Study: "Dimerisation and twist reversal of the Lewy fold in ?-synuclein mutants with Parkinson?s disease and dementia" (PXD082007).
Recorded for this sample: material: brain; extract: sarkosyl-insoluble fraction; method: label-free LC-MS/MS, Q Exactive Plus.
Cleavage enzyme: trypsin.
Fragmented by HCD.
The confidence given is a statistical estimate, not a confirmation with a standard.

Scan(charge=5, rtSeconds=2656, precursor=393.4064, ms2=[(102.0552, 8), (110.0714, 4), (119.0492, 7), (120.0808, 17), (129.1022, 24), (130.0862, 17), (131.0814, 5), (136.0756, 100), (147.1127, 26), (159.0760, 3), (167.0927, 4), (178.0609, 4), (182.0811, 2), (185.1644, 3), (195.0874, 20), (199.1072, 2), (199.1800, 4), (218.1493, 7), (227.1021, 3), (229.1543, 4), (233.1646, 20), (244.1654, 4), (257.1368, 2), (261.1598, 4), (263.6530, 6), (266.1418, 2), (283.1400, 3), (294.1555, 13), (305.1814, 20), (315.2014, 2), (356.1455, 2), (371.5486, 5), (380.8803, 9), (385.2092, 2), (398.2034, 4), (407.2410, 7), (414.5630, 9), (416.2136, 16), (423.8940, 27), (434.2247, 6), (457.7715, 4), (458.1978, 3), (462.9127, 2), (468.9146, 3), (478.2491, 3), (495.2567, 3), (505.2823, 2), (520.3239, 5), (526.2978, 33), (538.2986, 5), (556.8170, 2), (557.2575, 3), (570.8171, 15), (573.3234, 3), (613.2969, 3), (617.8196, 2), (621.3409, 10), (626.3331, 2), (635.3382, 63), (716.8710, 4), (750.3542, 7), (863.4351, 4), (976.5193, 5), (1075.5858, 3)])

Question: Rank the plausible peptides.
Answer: GHVLLHRTPEEYPESAK
How sure: almost certain
Not ruled out: n/a

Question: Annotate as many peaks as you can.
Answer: 147.1127 y1, 218.1493 y2, 305.1814 y3, 434.2247 y4, 266.1418 y5++, 195.0874 b2, 294.1555 b3, 407.2410 b4, 520.3239 b5, 457.7715 b8++, 570.8171 b10++, 380.8803 b10+++, 635.3382 b11++, 423.8940 b11+++, 716.8710 b12++, 478.2491 b12+++, 129.1022 y1-H2O, 130.0862 y1-NH3, 416.2136 y4-H2O, 257.1368 y5-H2O++, 626.3331 b11-H2O++, 167.0927 a2, 131.0814 int. SA-CO, 159.0760 int. SA, 199.1072 int. TP, 227.1021 int. PE, 356.1455 int. PEE, 102.0552 imm. E, 110.0714 imm. H, 136.0756 imm. Y

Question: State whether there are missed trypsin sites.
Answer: 1, after R7.

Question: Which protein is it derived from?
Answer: N(G),N(G)-dimethylarginine dimethylaminohydrolase 1 (DDAH1, O94760), residues 231 to 247.